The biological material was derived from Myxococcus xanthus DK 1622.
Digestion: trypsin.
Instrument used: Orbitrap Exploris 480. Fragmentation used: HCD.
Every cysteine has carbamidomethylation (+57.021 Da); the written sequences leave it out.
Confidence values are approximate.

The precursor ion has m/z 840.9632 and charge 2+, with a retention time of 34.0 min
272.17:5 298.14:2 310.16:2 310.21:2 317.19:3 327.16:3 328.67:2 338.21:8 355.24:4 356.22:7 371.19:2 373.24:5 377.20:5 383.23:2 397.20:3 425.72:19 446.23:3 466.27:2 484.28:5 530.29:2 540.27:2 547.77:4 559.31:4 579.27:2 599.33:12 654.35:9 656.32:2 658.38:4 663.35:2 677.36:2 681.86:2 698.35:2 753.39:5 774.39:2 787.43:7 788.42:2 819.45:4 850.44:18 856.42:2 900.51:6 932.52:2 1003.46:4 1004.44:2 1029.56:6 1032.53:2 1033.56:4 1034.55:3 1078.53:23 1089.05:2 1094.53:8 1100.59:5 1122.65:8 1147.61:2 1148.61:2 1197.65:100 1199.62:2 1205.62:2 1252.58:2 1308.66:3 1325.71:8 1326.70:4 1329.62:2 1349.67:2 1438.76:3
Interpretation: ELLQPAELEVLEAAR [near certain]
PTMs: none
Monoisotopic mass: 1679.9094 Da
Error: +1.5 ppm
Share of listed intensity explained: 53%
Protein: Tetratricopeptide repeat protein (MXAN_4015, Q1D578)
Protein's organism: Myxococcus xanthus
Observed mass: 1679.912 Da
Peak labels:
internal PAE: 298.14
y3: 317.19
b3-H2O: 338.21
internal LLQ: 355.24
b3: 356.22
y4: 446.23
b4-H2O: 466.27
b4: 484.28
internal PAELE: 540.27
y11++: 599.33
y12-H2O++: 654.35
y6: 658.38
y12++: 663.35
y7: 787.43
y8: 900.51
y9: 1029.56
y10: 1100.59
y11: 1197.65
y12-NH3: 1308.66
y12: 1325.71
y13: 1438.76
Probable co-eluting peptide: SAMPALDLGM[Oxidation]PSAAIPMPPPSAEPR, charge 3, m/z 840.75; its peaks: y2 272.17, y7 753.39, y8 850.44, b9 856.42, b10 1003.46, y10 1078.53, b14 1329.62